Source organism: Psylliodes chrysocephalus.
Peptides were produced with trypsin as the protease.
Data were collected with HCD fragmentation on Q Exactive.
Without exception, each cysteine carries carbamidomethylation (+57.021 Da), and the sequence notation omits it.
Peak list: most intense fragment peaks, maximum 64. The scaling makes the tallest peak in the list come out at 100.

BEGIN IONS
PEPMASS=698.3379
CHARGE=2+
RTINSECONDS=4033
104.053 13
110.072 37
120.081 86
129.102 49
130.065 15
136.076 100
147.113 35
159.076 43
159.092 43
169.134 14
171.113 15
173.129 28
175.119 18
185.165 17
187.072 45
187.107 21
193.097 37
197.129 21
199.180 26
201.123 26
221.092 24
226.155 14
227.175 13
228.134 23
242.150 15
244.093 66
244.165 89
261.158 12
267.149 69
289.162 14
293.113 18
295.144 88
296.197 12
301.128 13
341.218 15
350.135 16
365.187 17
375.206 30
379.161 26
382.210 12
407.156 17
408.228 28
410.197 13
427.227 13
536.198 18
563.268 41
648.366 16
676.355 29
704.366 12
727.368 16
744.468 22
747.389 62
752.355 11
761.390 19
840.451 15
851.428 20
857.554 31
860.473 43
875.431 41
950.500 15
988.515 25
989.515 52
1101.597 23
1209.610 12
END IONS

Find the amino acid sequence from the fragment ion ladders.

At charge 2+, a precursor m/z of 698.3379 gives a neutral mass of 1394.661 Da.

With water plus a proton (19.018) as the starting point, the y ladder from the C-terminus reads:
y1 147.113: +128.095 = K
y2 244.165: +97.052 = P
y3 375.206: +131.041 = M
y5 563.268: +188.062 = perhaps G + M, or S + T (order unknown)
y6 676.355: +113.087 = L/I
y7 747.389: +71.034 = A
y8 860.473: +113.084 = L/I
y9 989.515: +129.042 = E
y11 1209.610: +220.095 = perhaps G + Y (order unknown)
Spacing between the final y ion and MH+: 186.06 = perhaps A + D, or E + G (order unknown)

b series, read from the N-terminus, beginning at a proton (1.007):
b? 187.072: +186.065 = perhaps W, or A + D, or E + G (order unknown)
b? 244.093: +57.021 = G
b? 407.156: +163.063 = Y
b? 536.198: +129.042 = E

So far the sequence reads [gap 186.065]GYELAL[gap 188.062]MPK, with masses in place of the unread parts. L stands for leucine or isoleucine, which have the same mass.

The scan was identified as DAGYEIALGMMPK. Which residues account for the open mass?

186.065 Da is DA, whose residues add up to 186.064.
188.062 Da is GM, whose residues add up to 188.062.
The peptide's calculated mass is 1394.657 Da.

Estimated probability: 99%
Ions assigned: 104.053: imm. M; 129.102: y1-H2O; 136.076: imm. Y; 147.113: y1; 159.076: a2; 187.072: b2; 226.155: y2-H2O; 242.150: internal ALG; 244.093: b3; 244.165: y2; 350.135: internal GYE; 375.206: y3; 379.161: a4; 407.156: b4; 536.198: b5; 563.268: y5; 676.355: y6; 747.389: y7; 860.473: y8; 989.515: y9; 1209.610: y11